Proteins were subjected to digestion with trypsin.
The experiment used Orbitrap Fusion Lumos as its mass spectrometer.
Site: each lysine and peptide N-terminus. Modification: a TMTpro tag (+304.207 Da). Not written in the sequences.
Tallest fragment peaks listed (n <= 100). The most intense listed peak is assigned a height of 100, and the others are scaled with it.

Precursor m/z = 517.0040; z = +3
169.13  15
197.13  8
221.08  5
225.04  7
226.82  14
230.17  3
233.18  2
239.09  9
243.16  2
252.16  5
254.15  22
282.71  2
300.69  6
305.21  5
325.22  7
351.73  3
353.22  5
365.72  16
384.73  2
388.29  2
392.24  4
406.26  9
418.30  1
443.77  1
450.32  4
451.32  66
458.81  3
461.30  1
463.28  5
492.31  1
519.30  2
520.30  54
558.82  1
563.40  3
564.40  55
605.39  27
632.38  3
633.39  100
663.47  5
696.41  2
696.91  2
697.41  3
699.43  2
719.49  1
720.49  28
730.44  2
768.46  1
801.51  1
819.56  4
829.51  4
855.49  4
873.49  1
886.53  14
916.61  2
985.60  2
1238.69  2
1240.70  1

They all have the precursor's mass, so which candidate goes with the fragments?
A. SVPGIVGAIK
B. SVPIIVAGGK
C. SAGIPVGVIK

The peptide is SAGIPVGVIK (C). In terms of matched b and y ions, the counts are 5 for A, 2 for B and 16 for C.

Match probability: 99%
Labelled peaks: b4+ 633.39; y1+ 451.32; y2+ 564.40; b3+ 520.30; y4+ 720.49; a4+ 605.39; int PVG 254.15; int PV-CO 169.13; b7+ 886.53; int PV 197.13; b2+ 463.28; int PVGV 353.22; tag ion 305.21; y3+ 663.47; b6+ 829.51; b1+ 392.24; y5+ 819.56; y6++ 458.81; y2++ 282.71; y6+ 916.61; b8+ 985.60; b5+ 730.44; a3+ 492.31; a6+ 801.51